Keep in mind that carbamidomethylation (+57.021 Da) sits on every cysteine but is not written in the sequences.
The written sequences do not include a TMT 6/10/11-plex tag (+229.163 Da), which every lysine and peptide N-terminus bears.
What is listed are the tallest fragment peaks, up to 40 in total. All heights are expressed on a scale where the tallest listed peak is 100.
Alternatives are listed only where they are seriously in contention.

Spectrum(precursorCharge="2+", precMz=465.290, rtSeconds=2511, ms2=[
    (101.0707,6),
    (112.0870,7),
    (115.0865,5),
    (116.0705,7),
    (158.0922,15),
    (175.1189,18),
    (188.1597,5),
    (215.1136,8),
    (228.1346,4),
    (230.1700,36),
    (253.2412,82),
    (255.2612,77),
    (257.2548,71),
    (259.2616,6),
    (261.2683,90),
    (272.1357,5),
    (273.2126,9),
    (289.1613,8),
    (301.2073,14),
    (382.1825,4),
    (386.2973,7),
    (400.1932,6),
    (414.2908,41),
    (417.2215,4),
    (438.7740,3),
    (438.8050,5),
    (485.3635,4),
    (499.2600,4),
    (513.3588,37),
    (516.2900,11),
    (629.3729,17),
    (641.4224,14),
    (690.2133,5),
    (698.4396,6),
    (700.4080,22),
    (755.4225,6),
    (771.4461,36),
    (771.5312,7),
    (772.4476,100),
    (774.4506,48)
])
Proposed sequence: ALVQGGR
Est. probability: 99%
Mods: only the fixed ones
Matched intensity: 32%
Cleavages seen: 6 of 6
From protein: Annexin (MGAL_10B044679, A0A8B6DAC4)
Species: Mytilus galloprovincialis
Order taken from the database: none
Matched peaks: imm Q (101.0707), imm R-NH3 (112.0870), y1-NH3 (158.0922), y1 (175.1189), y2-NH3 (215.1136), whole tag (230.1700), y3-NH3 (272.1357), a1 (273.2126), y3 (289.1613), b1 (301.2073), a2 (386.2973), y4-NH3 (400.1932), b2 (414.2908), y4 (417.2215), a3 (485.3635), y5-NH3 (499.2600), b3 (513.3588), y5 (516.2900), y6 (629.3729), b4 (641.4224), b5 (698.4396)

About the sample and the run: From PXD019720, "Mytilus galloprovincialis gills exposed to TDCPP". Organism: Mytilus galloprovincialis. The sample: run type: fraction series; material: gills; mixed conditions: control, solvent control (acetone) and TDCPP 10 µg/L at 7 and 28 days; extract: high pH reversed-phase peptide fraction; fraction: fraction 6. The proteins underwent trypsin digestion. Acquisition was done on LTQ Orbitrap Elite.